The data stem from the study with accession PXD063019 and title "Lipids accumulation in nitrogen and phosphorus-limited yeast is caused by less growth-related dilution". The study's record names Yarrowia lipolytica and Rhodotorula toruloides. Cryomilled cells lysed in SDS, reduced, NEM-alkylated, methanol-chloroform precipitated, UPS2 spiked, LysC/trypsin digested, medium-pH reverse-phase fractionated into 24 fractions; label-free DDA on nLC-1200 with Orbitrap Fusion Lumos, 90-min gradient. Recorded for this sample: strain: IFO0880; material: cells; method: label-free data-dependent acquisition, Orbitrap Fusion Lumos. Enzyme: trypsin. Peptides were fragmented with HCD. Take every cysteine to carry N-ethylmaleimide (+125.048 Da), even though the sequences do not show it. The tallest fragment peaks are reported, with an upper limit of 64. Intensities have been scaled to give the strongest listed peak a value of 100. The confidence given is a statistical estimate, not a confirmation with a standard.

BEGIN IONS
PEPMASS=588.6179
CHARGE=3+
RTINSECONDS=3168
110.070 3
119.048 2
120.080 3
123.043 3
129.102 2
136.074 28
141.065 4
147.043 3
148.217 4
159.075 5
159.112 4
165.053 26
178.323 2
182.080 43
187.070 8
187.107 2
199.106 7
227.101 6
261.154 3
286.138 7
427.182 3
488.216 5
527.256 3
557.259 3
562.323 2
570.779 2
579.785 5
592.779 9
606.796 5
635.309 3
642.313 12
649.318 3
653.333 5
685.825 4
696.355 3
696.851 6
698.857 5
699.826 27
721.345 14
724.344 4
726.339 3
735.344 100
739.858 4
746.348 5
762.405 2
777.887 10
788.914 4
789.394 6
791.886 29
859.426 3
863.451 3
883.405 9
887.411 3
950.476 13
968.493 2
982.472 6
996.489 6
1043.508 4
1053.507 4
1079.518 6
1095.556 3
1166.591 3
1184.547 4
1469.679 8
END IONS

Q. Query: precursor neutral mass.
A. Taking the proton mass 1.00728 off the m/z and then multiplying by 3 gives 1762.832 Da.

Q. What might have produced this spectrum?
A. GEVMAVHYRPEEAIY
Match probability: 99%

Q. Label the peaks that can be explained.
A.
y1	182.080
y6	721.345
y12^2	739.858
y13^2	789.394
b2	187.070
b3	286.138
b5	488.216
b7	724.344
b8	887.411
b9	1043.508
b10^2	570.779
b11^2	635.309
b12^2	699.826
b13	1469.679
b13^2	735.344
b14^2	791.886
y7-H2O	859.426
b13-H2O^2	726.339
a2	159.075
internal PE-CO	199.106
internal PE	227.101
internal PEEA	427.182
H immonium	110.070
Y immonium	136.074

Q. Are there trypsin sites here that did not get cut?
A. No missed cleavages.

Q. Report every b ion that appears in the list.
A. b2, b3, b5, b7, b8, b9, b10, b11, b12, b13 and b14.

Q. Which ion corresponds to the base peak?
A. Ion: b13^2. m/z: 735.344. Corresponds to the first 13 residues (GEVMAVHYRPEEA), charge 2+.

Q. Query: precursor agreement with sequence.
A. The calculated m/z comes out at 588.6189, for an error of -1.7 ppm.